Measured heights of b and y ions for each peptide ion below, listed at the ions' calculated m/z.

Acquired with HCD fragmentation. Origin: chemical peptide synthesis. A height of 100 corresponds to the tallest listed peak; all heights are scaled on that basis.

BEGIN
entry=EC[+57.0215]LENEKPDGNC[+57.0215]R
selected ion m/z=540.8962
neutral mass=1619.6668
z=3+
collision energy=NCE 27
#mass/charge	INTENSITY	Annotation
290.081	13	b2
359.650	23	y6^2
403.165	2	b3
423.698	18	y7^2
488.219	12	y8^2
506.214	11	y4
545.241	71	y9^2
609.762	99	y10^2
621.241	6	y5
666.304	100	y11^2
718.294	58	y6
746.319	8	y12^2
846.389	3	y7
END

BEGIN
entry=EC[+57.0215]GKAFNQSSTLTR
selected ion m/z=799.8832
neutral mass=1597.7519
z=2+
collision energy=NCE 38
#mass/charge	INTENSITY	Annotation
175.119	33	y1
276.167	15	y2
290.081	18	b2
347.102	5	b3
389.251	9	y3
475.197	3	b4
490.298	9	y4
546.234	12	b5
577.330	18	y5
626.836	5	y11^2
655.347	4	y12^2
664.362	42	y6
693.302	4	b6
735.362	5	y13^2
792.421	33	y7
807.345	2	b7
906.464	61	y8
1053.532	85	y9
1124.569	100	y10
1252.664	8	y11
1309.686	22	y12
END

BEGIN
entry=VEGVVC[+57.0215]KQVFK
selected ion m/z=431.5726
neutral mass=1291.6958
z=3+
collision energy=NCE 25
#mass/charge	INTENSITY	Annotation
147.113	9	y1
229.118	16	b2
286.140	5	b3
294.181	8	y2
385.208	3	b4
393.250	1	y3
405.221	5	y6^2
454.755	19	y7^2
504.289	5	y8^2
521.308	2	y4
532.800	100	y9^2
597.321	79	y10^2
649.403	6	y5
809.434	16	y6
900.461	2	b8
908.502	11	y7
END

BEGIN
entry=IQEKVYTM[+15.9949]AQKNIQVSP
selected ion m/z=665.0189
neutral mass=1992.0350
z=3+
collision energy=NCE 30
#mass/charge	INTENSITY	Annotation
116.071	100	y1
203.103	82	y2
242.150	21	b2
302.171	2	y3
371.193	8	b3
499.287	5	b4
505.255	1	b8^2
540.773	1	b9^2
598.356	13	b5
604.803	1	b10^2
668.850	3	b11^2
725.872	18	b12^2
761.419	11	b6
782.414	18	b13^2
811.932	2	y14^2
846.443	28	b14^2
862.467	5	b7
895.977	13	b15^2
939.493	9	b16^2
940.483	7	y16^2
1009.502	3	b8
1080.539	4	b9
1208.598	7	b10
1336.693	1	b11
1450.736	1	b12
END